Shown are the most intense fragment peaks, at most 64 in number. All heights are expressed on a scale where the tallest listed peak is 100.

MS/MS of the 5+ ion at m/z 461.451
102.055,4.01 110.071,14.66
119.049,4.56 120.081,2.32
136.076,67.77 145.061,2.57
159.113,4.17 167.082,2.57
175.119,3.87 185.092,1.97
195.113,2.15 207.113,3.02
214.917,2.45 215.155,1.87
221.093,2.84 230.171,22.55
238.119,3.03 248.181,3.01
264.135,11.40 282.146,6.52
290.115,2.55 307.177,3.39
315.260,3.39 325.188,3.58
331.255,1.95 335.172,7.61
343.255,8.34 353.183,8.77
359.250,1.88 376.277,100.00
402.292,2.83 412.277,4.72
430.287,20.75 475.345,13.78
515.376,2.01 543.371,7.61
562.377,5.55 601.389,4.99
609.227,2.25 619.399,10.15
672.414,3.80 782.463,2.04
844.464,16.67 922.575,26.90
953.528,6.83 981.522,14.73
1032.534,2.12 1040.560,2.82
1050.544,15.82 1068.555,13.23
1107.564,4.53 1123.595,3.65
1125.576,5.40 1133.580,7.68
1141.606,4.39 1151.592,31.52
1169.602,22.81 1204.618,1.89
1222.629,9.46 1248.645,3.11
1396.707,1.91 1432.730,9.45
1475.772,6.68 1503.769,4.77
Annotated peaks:
m/z 376.28: y1
m/z 475.35: y2
m/z 562.38: y3
m/z 619.40: y4
m/z 782.46: y5
m/z 343.26: b1
m/z 430.29: b2
m/z 543.37: b3
m/z 672.41: b4
m/z 844.46: b6
m/z 981.52: b7
m/z 1068.56: b8
m/z 1169.60: b9
m/z 359.25: y1-NH3
m/z 601.39: y4-H2O
m/z 412.28: b2-H2O
m/z 1050.54: b8-H2O
m/z 1151.59: b9-H2O
m/z 1248.65: b10-H2O
m/z 1432.73: b12-H2O
m/z 1503.77: b13-H2O
m/z 315.26: a1
m/z 402.29: a2
m/z 515.38: a3
m/z 953.53: a7
m/z 1040.56: a8
m/z 1141.61: a9
m/z 145.06: int GS
m/z 167.08: int PS-H2O
m/z 185.09: int PS
m/z 195.11: int PP
m/z 221.09: int YG
m/z 264.14: int PPS-H2O
m/z 282.15: int PPS
m/z 353.18: int PPSA
m/z 102.06: immonium E
m/z 110.07: immonium H
m/z 136.08: immonium Y
m/z 230.17: whole tag
Interpretation: [+229.1629]-LSLEGDHSTPPSAYGSVK[+229.1629]
Confidence in the match: 99%
Elemental formula: C96[13C]8H165N23[15N]2O33 | Monoisotopic mass: 2302.2211 Da | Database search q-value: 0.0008 | Observed mass: 2302.219 Da | Residues whose order the peaks leave open: G5-D6, P10-A13

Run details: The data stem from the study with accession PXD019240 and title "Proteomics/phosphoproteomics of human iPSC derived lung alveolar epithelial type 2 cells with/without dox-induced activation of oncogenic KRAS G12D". Material from Homo sapiens was analysed. Protein cleavage by trypsin. The mass spectrometer was Q Exactive HF-X. The peak lists were processed by MaxQuant, which moves fragments of known charge to their 1+ m/z.